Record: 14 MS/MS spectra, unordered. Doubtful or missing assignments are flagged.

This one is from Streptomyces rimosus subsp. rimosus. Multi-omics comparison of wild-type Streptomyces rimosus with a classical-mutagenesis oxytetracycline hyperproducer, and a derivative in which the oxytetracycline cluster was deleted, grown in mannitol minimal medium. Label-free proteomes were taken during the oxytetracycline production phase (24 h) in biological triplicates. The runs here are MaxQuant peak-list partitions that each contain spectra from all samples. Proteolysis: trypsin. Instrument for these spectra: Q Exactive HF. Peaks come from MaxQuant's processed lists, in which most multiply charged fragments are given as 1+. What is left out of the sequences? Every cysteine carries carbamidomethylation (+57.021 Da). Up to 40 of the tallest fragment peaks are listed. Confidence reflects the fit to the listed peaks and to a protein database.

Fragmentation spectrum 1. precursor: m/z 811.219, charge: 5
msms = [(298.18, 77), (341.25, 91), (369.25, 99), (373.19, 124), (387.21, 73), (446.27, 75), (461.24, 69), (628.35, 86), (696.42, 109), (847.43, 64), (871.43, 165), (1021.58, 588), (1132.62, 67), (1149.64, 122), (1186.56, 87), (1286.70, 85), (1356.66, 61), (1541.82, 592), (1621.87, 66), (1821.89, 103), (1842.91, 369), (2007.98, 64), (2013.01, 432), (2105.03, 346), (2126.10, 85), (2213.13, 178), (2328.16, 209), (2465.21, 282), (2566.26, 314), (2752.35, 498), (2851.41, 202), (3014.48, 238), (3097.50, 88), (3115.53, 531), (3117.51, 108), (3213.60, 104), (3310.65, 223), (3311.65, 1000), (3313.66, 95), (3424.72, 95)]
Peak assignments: 446.27 y(4) | 696.42 y(6) +HL | 1021.58 y(9) +PVE | 1149.64 y(10) +Q | 1286.70 y(11) +H | 1541.82 y(14) +GPT | 1842.91 y(17) +GED | 2013.01 y(19) +GL | 2126.10 y(20) +I | 2213.13 y(21) +S | 2328.16 y(22) +D | 2465.21 y(23) +H | 2566.26 y(24) +T | 2752.35 y(25) +W | 2851.41 y(26) +V | 3014.48 y(27) +Y | 3115.53 y(28) +T | 3311.65 y(30) +PV | 3424.72 y(31) +L | 369.25 b(4) | 628.35 b(6) +MQ | 1132.62 y(10)-NH3 | 3097.50 y(28)-H2O | 341.25 a(4) | 298.18 int(PVT) | 373.19 int(LMQ) | 387.21 int(VWT) | 461.24 int(PVTY)
Ranking:
#1 LAALMQLPVTYVWTHDSIGLGEDGPTHQPVEHLSALR (99%)

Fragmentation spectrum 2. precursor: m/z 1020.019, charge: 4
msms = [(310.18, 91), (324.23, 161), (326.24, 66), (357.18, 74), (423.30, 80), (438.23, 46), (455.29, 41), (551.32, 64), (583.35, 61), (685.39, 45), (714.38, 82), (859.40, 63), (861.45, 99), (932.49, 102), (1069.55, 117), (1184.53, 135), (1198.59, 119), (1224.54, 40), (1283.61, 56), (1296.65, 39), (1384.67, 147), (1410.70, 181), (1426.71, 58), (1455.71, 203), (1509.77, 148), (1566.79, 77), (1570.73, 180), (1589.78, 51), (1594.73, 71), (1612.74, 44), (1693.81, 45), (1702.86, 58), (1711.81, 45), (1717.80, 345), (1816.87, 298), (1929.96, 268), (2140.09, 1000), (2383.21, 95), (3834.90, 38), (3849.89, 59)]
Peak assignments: 310.18 y(2) +YK | 438.23 y(3) +Q | 551.32 y(4) +L | 714.38 y(5) +Y | 861.45 y(6) +F | 932.49 y(7) +A | 1069.55 y(8) +H | 1198.59 y(9) +E | 1384.67 y(10) +W | 1455.71 y(11) +A | 1570.73 y(12) +D | 1717.80 y(13) +F | 859.40 y(13)++ | 1816.87 y(14) +V | 1929.96 y(15) +L | 2140.09 y(17) +PI | 2383.21 y(20) +GSV | 326.24 b(3) +LIV | 455.29 b(4) +E | 583.35 b(5) +Q | 1296.65 b(11) | 1410.70 b(12) +N | 1509.77 b(13) +V | 1566.79 b(14) +G | 324.23 int(PIL) | 357.18 int(VEQ) | 423.30 int(VPIL) | 685.39 int(PILVFD)
Ranking:
#1 LIVEQIYDHQGNVGQGSVPILVFDAWEHAFYLQYK (99%)

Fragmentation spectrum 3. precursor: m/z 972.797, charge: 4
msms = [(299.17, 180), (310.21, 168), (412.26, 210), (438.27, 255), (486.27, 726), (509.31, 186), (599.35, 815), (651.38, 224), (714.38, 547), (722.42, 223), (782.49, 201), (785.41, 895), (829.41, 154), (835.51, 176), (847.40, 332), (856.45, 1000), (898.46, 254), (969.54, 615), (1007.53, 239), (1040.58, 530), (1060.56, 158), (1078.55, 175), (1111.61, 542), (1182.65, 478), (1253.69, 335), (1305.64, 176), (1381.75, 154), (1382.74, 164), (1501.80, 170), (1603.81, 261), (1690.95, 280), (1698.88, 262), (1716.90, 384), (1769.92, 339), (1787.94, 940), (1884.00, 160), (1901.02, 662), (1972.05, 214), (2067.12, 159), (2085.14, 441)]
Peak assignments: 486.27 y(4) | 599.35 y(5) +L | 714.38 y(6) +D | 785.41 y(7) +A | 856.45 y(8) +A | 969.54 y(9) +L | 1040.58 y(10) +A | 1111.61 y(11) +A | 1182.65 y(12) +A | 1253.69 y(13) +A | 1381.75 y(14) +Q | 1690.95 y(17) +PLV | 412.26 b(4) | 509.31 b(5) +P | 1501.80 b(15) | 1716.90 b(18) +GTG | 1787.94 b(19) +A | 1901.02 b(20) +L | 2085.14 b(22) +LA | 1698.88 b(18)-H2O | 1769.92 b(19)-H2O | 1884.00 b(20)-NH3 | 2067.12 b(22)-H2O | 299.17 int(ALN) | 310.21 int(PLV) | 438.27 int(LNPL) | 1382.74 y(14) isotope
Ranking:
#1 IALNPLLDHGVTAGEGTGALLALPLVQAAAALAADLPVRD (98%)

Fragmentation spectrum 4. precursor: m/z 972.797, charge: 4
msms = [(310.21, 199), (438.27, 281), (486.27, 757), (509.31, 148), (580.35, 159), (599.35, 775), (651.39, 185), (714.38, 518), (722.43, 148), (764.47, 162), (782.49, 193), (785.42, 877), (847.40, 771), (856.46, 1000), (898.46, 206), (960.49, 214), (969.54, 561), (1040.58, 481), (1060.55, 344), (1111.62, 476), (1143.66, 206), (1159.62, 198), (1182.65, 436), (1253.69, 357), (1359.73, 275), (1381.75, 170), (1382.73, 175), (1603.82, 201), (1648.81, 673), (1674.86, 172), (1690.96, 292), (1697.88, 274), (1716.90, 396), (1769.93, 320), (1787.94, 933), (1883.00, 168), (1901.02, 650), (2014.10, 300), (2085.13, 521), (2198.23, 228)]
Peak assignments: 486.27 y(4) | 599.35 y(5) +L | 714.38 y(6) +D | 785.42 y(7) +A | 856.46 y(8) +A | 969.54 y(9) +L | 1040.58 y(10) +A | 1111.62 y(11) +A | 1182.65 y(12) +A | 1253.69 y(13) +A | 1381.75 y(14) +Q | 1690.96 y(17) +PLV | 509.31 b(5) | 1143.66 b(11) | 1716.90 b(18) | 1787.94 b(19) +A | 1901.02 b(20) +L | 2014.10 b(21) +L | 2085.13 b(22) +A | 2198.23 b(23) +L | 1769.93 b(19)-H2O | 1883.00 b(20)-H2O | 310.21 int(PLV) | 438.27 int(LNPL) | 580.35 int(PLVQAA)
Ranking:
#1 IALNPLLDHGVTAGEGTGALLALPLVQAAAALAADLPVRD (99%)

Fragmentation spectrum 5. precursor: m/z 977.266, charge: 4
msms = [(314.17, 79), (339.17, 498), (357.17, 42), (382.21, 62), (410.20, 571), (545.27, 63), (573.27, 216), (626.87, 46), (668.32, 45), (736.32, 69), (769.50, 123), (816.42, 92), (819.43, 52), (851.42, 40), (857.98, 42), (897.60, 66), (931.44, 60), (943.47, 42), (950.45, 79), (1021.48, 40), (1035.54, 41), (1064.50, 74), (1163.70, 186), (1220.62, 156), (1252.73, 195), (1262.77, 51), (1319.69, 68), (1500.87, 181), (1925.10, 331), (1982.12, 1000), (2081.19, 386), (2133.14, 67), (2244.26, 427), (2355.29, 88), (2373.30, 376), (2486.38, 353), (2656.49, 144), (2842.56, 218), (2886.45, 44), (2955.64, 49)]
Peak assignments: 769.50 y(7) | 897.60 y(8) +K | 1163.70 y(10) +HE | 1262.77 y(11) +V | 1500.87 y(13) +TH | 857.98 y(15)++ +VD | 1925.10 y(17) +PL | 1982.12 y(18) +G | 2081.19 y(19) +V | 2244.26 y(20) +Y | 2373.30 y(21) +E | 2486.38 y(22) +L | 2656.49 y(24) +GL | 2842.56 y(26) +GE | 2955.64 y(27) +L | 339.17 b(3) +(pyro)-QIN | 410.20 b(4) +A | 573.27 b(5) +Y | 1064.50 b(9) | 2355.29 y(21)-H2O | 382.21 a(4) | 545.27 a(5) | 357.17 int(LGEG)
Ranking:
#1 (pyro)-QINAYYSQLGEGLLEYVGPLVDTHVHEKPLSIALR (99%)

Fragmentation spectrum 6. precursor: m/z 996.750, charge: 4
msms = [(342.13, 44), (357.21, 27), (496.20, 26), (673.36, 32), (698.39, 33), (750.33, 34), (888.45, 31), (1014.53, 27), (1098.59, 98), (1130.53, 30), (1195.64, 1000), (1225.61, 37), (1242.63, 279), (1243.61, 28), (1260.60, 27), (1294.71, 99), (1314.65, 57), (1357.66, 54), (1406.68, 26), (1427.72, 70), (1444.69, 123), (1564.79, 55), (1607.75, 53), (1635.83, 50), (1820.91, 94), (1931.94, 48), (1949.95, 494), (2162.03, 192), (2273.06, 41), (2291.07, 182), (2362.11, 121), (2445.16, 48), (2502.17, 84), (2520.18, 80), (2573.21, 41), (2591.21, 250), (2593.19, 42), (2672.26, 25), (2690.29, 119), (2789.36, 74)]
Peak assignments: 888.45 y(7) | 1098.59 y(9) +PI | 1195.64 y(10) +P | 1294.71 y(11) +V | 1130.53 b(9) | 1243.61 b(10) +L | 1314.65 b(11) +A | 1427.72 b(12) +I | 1564.79 b(13) +H | 1635.83 b(14) +A | 1820.91 b(16) +GQ | 1949.95 b(17) +E | 2162.03 b(19) +PD | 2291.07 b(20) +E | 2362.11 b(21) +A | 2520.18 b(23) +TG | 1260.60 b(23)++ | 2591.21 b(24) +A | 2690.29 b(25) +V | 2789.36 b(26) +V | 1225.61 b(34)+++ | 1931.94 b(17)-H2O | 2273.06 b(20)-H2O | 2445.16 b(22)-H2O | 2502.17 b(23)-H2O | 2573.21 b(24)-H2O | 2672.26 b(25)-H2O | 342.13 int(EPD) | 698.39 int(PPIYQV)
Ranking:
#1 EQRPQNFETLAIHAGQEPDEATGAVVPPIYQVSTYK (99%)

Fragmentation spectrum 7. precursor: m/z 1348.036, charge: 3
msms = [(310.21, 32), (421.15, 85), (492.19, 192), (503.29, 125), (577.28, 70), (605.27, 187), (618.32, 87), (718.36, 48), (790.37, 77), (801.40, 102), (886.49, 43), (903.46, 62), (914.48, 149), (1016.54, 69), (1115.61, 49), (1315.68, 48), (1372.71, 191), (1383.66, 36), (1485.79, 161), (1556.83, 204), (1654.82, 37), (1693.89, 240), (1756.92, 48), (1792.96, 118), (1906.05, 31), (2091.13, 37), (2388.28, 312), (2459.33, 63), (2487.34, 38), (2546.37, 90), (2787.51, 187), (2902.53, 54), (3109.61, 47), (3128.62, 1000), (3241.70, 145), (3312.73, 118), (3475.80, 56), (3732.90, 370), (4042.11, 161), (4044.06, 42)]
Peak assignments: 503.29 y(5) | 618.32 y(6) +D | 790.37 y(8) +GD | 903.46 y(9) +L | 1016.54 y(10) +L | 1115.61 y(11) +V | 1315.68 y(13) +AE | 1372.71 y(14) +G | 1485.79 y(15) +L | 1556.83 y(16) +A | 1693.89 y(17) +H | 1792.96 y(18) +V | 1906.05 y(19) +I | 2091.13 y(21) +GQ | 2388.28 y(24) +PTV | 2459.33 y(25) +A | 2546.37 y(26) +S | 2787.51 y(29) +GAL | 2902.53 y(30) +D | 3128.62 y(32) +PE | 3241.70 y(33) +L | 3312.73 y(34) +A | 3475.80 y(35) +Y | 3732.90 y(37) +PC | 310.21 b(3) +LPV | 801.40 b(7) | 914.48 b(8) +L | 1383.66 b(13) | 1654.82 b(16) +LSA | 886.49 a(8) | 4042.11 p | 421.15 int(PCY) | 492.19 int(PCYA) | 605.27 int(PCYAL)
Ranking:
#1 LPVPCYALPEDGALSAPTVGQIVHALGAEVLLGDDSGLAR (99%)

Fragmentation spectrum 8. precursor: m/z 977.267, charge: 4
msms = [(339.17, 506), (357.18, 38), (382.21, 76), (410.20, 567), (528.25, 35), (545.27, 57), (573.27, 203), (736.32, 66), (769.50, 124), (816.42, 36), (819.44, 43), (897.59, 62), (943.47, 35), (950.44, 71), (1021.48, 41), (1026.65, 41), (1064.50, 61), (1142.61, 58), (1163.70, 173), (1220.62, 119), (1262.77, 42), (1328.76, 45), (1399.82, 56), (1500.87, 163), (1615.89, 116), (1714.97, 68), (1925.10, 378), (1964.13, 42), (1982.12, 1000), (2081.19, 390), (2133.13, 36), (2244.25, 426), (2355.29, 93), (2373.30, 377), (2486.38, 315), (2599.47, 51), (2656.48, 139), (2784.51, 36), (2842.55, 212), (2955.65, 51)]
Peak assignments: 769.50 y(7) | 897.59 y(8) +K | 1163.70 y(10) +HE | 1262.77 y(11) +V | 1399.82 y(12) +H | 1500.87 y(13) +T | 1615.89 y(14) +D | 1714.97 y(15) +V | 1925.10 y(17) +PL | 1982.12 y(18) +G | 2081.19 y(19) +V | 2244.25 y(20) +Y | 2373.30 y(21) +E | 2486.38 y(22) +L | 2599.47 y(23) +L | 2656.48 y(24) +G | 1328.76 y(24)++ | 2842.55 y(26) +GE | 2955.65 y(27) +L | 339.17 b(3) +(pyro)-QIN | 410.20 b(4) +A | 573.27 b(5) +Y | 736.32 b(6) +Y | 1064.50 b(9) +SQL | 1964.13 y(18)-H2O | 2355.29 y(21)-H2O | 382.21 a(4) | 545.27 a(5) | 357.18 int(LGEG)
Ranking:
#1 (pyro)-QINAYYSQLGEGLLEYVGPLVDTHVHEKPLSIALR (99%)

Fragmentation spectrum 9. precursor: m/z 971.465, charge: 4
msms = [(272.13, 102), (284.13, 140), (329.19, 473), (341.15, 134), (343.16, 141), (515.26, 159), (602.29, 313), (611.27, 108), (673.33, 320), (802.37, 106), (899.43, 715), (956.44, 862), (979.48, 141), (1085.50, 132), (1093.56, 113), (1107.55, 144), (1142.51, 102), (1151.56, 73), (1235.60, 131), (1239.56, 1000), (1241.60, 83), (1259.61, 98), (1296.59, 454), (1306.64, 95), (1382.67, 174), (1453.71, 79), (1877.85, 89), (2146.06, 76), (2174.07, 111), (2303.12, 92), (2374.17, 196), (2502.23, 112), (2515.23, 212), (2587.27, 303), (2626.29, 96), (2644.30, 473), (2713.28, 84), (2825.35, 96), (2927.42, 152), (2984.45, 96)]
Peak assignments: 329.19 y(3) +PGR | 515.26 y(5) +GE | 602.29 y(6) +S | 673.33 y(7) +A | 802.37 y(8) +E | 899.43 y(9) +P | 956.44 y(10) +G | 1085.50 y(11) +E | 1142.51 y(12) +G | 1239.56 y(13) +P | 1296.59 y(14) +G | 1151.56 y(24)++ | 2825.35 y(29) | 343.16 b(4) | 2146.06 b(21) | 2587.27 b(26) | 2644.30 b(27) +G | 2927.42 b(30) +PGE | 2984.45 b(31) +G | 1453.71 y(30)-H2O++ | 2626.29 b(27)-H2O | 272.13 int(AAE) | 284.13 int(PDA) | 341.15 int(DAGP)
Ranking:
#1 AAAEADTVETVLSAHDRPVPDALADAGPGEGPEASGEPGR (90%)

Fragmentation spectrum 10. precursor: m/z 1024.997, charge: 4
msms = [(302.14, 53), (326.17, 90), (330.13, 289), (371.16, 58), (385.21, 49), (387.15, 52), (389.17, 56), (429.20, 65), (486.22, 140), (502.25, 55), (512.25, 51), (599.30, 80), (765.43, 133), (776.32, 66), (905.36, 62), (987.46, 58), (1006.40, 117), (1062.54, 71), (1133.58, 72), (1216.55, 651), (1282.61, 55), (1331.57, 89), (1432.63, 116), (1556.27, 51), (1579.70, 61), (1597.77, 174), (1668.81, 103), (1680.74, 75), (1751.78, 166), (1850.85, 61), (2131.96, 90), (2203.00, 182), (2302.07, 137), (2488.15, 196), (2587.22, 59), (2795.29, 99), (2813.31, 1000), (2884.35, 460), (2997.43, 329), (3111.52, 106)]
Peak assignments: 776.32 y(6) | 905.36 y(7) +E | 1006.40 y(8) +T | 1216.55 y(10) +PL | 1331.57 y(11) +D | 1432.63 y(12) +T | 1579.70 y(13) +F | 1680.74 y(14) +T | 1751.78 y(15) +A | 1850.85 y(16) +V | 2131.96 y(19) +SGH | 2203.00 y(20) +A | 2302.07 y(21) +V | 2488.15 y(22) +W | 2587.22 y(23) +V | 2813.31 y(25) +PE | 2884.35 y(26) +A | 2997.43 y(27) +L | 330.13 b(3) +DDV | 429.20 b(4) +V | 486.22 b(5) +G | 599.30 b(6) +I | 2795.29 y(25)-H2O | 302.14 a(3) | 326.17 int(PEV) | 385.21 int(VGID) | 389.17 int(DSSV) | 512.25 int(PEVW)
Ranking:
#1 DDVVGIDSSVILAPEVWVASGHVATFTDPLTECTACHK (99%)

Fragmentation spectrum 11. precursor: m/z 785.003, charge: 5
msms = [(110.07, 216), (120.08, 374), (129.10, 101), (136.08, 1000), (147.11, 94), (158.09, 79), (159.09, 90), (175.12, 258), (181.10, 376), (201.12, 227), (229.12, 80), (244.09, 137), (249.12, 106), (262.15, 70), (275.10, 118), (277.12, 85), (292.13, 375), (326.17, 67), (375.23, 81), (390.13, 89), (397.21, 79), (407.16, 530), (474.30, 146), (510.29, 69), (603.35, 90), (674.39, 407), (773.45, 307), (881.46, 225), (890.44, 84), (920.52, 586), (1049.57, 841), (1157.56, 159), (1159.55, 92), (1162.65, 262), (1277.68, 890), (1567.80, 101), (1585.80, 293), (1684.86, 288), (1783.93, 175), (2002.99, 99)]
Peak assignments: 175.12 y(1) +R | 1585.80 y(15) | 1684.86 y(16) +V | 1783.93 y(17) +V | 229.12 b(2) +DL | 890.44 b(18)++ | 158.09 y(1)-NH3 | 1567.80 y(15)-H2O | 201.12 a(2) | 110.07 H immonium
Ranking:
#1 DLGATVHIGHAAAHLAEDATSVVVSSAIRDDNPELAAAR (60%)
#2 other (40%)

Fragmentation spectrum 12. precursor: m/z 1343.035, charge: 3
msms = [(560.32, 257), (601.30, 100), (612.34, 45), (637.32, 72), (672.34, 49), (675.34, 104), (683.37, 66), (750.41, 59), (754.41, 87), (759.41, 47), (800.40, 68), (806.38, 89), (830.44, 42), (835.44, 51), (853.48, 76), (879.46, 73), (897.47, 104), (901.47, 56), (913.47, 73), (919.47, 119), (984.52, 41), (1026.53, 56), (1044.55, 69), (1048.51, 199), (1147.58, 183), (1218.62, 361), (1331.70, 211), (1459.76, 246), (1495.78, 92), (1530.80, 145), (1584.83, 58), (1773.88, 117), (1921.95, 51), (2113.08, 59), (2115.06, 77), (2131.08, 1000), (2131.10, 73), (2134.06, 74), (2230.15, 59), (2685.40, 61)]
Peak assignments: 560.32 y(5) | 675.34 y(6) +D | 806.38 y(7) +M | 919.47 y(8) +L | 1048.51 y(9) +E | 1147.58 y(10) +V | 1218.62 y(11) +A | 1331.70 y(12) +I | 1459.76 y(14) +GA | 1530.80 y(15) +A | 1773.88 y(17) +NE | 2131.08 y(20) +PLF | 2230.15 y(21) +V | 637.32 b(6) | 750.41 b(7) +L | 897.47 b(8) +F | 1044.55 b(9) +F | 1584.83 b(15) | 601.30 y(11)-NH3++ | 2113.08 y(20)-H2O | 879.46 b(8)-H2O | 1026.53 b(9)-H2O | 1495.78 b(14)-H2O | 672.34 int(PLFNEA)
Ranking:
#1 YTSTALLFFPTLSAAAAAVPLFNEAGAIAVELMDGNTLR (99%)

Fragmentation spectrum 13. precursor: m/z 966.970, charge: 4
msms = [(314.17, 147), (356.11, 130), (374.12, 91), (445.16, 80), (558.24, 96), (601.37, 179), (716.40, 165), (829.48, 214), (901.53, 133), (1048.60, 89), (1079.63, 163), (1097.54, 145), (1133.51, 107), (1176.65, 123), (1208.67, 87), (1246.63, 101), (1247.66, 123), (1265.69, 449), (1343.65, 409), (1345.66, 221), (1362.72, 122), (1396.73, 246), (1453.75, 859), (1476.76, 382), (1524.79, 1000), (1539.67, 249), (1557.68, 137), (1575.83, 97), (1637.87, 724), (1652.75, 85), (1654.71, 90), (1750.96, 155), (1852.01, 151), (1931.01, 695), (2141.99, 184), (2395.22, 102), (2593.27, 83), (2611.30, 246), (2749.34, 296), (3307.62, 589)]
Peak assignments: 601.37 y(5) | 716.40 y(6) +D | 829.48 y(7) +L | 1079.63 y(9) +LH | 1208.67 y(10) +E | 1265.69 y(11) +G | 1396.73 y(12) +M | 1453.75 y(13) +G | 1524.79 y(14) +A | 1637.87 y(15) +I | 1750.96 y(16) +I | 1852.01 y(17) +T | 2749.34 y(25) | 3307.62 y(30) | 314.17 b(3) +LAE | 558.24 b(5) +ED | 356.11 int(EED-H2O) | 374.12 int(EED) | 445.16 int(AEED)
Ranking:
#1 LAEEDPSFQVHTDEETGQTIIAGMGELHLDVLVDR (90%)

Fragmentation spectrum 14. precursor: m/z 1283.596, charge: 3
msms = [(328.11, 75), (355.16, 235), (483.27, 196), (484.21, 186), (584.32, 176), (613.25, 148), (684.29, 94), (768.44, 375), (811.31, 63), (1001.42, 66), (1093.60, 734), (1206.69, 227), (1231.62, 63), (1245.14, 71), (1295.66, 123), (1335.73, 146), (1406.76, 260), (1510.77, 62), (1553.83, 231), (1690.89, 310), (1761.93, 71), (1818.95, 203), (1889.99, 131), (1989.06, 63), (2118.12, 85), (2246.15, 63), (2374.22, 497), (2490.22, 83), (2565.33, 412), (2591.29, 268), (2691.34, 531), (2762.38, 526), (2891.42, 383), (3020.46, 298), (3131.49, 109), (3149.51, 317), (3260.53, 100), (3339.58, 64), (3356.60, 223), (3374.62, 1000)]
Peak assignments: 483.27 y(4) | 584.32 y(5) +T | 768.44 y(7) +AI | 1093.60 y(10) +PLD | 1206.69 y(11) +L | 1335.73 y(12) +E | 1406.76 y(13) +A | 1553.83 y(14) +F | 1690.89 y(15) +H | 1761.93 y(16) +A | 1818.95 y(17) +G | 1889.99 y(18) +A | 1989.06 y(19) +V | 2118.12 y(20) +E | 2246.15 y(21) +Q | 2374.22 y(23) +GA | 1245.14 y(24)++ +D | 1295.66 y(25)++ +T | 2691.34 y(26) +T | 2762.38 y(27) +A | 2891.42 y(28) +E | 3020.46 y(29) +E | 3149.51 y(30) +E | 3374.62 y(32) +PQ | 3131.49 y(30)-H2O | 3260.53 y(31)-NH3 | 3356.60 y(32)-H2O | 328.11 b(3)-H2O | 811.31 b(7)-H2O | 355.16 int(EPQ) | 484.21 int(EPQE) | 613.25 int(PQEEE) | 684.29 int(PQEEEA)
Ranking:
#1 ETDEPQEEEATTDGAQEVAGAHFAELPLDAITPNPR (99%)